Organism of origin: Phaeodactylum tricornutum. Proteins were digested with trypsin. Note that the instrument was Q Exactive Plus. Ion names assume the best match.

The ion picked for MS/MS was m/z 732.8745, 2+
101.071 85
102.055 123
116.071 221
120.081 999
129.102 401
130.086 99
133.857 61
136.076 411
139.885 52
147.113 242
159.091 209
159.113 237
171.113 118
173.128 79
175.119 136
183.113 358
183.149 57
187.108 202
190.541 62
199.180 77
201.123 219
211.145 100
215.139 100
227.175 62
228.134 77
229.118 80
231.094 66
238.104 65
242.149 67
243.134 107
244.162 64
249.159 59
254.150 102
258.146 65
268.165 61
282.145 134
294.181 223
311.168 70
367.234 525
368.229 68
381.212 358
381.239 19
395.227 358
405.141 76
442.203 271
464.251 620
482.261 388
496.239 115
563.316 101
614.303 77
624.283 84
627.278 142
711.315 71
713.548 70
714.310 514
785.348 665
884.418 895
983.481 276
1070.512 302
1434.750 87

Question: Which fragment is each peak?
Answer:
mz,ion
147.113,y1 +K
294.181,y2 +F
381.212,y3 +S
496.239,y4 +D
627.278,y5 +M
714.310,y6 +S
785.348,y7 +A
884.418,y8 +V
983.481,y9 +V
1070.512,y10 +S
282.145,b3 +(-17.03)-QGL
395.227,b4 +L
482.261,b5 +S
129.102,y1-H2O
130.086,y1-NH3
464.251,b5-H2O
563.316,b6-H2O
254.150,a3
367.234,a4
159.113,int SV-CO
171.113,int GL
173.128,int LS-CO
183.113,int LS-H2O
187.108,int SV
199.180,int LL-CO
201.123,int LS
227.175,int LL
258.146,int VAS
405.141,int ASMD
101.071,Q immonium
120.081,F immonium

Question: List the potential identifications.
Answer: (-17.03)-QGLLSVVASMDSFK
Reliability: 99%

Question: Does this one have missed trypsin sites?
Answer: Count: 0.

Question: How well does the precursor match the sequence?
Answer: Theory gives m/z 732.8738; the error is then +1.0 ppm.

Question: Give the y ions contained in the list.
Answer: y1, y2, y3, y4, y5, y6, y7, y8, y9 and y10.